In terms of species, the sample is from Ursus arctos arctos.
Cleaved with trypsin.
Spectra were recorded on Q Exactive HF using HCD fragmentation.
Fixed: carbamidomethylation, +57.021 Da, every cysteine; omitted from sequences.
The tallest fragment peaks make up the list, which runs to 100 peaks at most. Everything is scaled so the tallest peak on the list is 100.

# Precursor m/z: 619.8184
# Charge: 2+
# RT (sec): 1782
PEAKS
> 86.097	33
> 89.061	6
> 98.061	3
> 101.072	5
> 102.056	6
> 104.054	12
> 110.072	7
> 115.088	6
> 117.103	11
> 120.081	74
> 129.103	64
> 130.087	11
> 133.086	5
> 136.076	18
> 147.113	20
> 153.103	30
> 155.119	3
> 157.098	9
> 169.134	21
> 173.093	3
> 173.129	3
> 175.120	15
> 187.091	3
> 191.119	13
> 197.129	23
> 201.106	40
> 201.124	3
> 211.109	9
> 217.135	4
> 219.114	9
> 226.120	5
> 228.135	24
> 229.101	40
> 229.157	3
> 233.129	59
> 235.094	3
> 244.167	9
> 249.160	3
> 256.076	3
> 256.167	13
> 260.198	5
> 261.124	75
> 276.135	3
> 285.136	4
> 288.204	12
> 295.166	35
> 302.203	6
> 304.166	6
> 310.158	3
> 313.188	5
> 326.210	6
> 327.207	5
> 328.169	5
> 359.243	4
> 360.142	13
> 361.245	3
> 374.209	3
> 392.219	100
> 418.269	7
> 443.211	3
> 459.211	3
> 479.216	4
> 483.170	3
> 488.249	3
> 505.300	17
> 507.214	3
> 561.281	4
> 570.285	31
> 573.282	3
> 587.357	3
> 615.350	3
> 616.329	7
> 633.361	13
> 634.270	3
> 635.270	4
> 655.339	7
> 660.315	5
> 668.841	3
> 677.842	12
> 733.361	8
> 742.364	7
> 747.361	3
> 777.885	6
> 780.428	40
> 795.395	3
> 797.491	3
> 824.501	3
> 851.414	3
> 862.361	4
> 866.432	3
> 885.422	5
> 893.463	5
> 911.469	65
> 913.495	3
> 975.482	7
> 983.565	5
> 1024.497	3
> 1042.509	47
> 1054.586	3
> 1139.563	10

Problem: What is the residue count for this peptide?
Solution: Residues: 11.

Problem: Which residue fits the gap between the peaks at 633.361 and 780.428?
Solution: A residue mass of 147.068, that of phenylalanine (F), matches the observed gap of 147.067.

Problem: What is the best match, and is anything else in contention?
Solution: VPMMFQSGTIK
Reliability: 99%

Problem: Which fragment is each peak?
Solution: 120.08 is imm(F), 911.47 is y8, 129.10 is y1-H2O, 1042.51 is y9, 780.43 is y7, 86.10 is imm(L/I), 570.29 is y10++, 197.13 is b2, 169.13 is a2, 147.11 is y1, 505.30 is y5, 360.14 is int(PMM), 633.36 is y6, 104.05 is imm(M), 130.09 is y1-NH3, 1139.56 is y10, 616.33 is y6-NH3, 418.27 is y4, 101.07 is imm(Q), 260.20 is y2, 893.46 is y8-H2O, 328.17 is b3, 635.27 is int(PMMFQ), 561.28 is y10-H2O++, 459.21 is b4, 1024.50 is y9-H2O, 310.16 is b3-H2O, 615.35 is y6-H2O, 507.21 is int(PMMF), 361.25 is y3